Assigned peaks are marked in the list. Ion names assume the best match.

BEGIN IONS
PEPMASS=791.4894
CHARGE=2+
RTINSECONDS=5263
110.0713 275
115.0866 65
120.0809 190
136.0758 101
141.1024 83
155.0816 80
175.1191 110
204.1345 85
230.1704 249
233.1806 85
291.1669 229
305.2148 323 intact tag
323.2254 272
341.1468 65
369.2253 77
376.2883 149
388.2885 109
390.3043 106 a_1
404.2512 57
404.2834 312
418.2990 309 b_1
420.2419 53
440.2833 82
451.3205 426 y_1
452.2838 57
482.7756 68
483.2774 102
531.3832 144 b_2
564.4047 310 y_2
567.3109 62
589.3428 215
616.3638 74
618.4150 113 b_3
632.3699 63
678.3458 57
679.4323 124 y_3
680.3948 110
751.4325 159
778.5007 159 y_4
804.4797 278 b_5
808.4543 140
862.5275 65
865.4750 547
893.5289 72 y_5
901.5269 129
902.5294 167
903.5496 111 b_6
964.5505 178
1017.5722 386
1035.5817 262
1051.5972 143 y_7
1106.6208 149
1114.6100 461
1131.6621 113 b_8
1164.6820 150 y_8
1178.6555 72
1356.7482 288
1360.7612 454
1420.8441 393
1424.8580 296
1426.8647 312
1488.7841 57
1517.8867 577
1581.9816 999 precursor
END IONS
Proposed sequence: [+304.2071]-LLSADVDIK[+304.2071], probability 99%
Modifications: a TMTpro tag on the N-terminus and a TMTpro tag on K9 | Calculated mass: 1580.9635 Da | Cleavages seen: 8 of 8 | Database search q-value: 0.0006 | Observed mass: 1580.964 Da | Residues whose order the peaks leave open: none

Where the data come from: Species sampled: Rattus norvegicus. Sample details: material: hippocampus; time: young adult (8 weeks old at start); tmt mix: ethanol gavage and water gavage rats; fraction: 7. Proteolysis was carried out with trypsin. Data acquired on Q Exactive HF.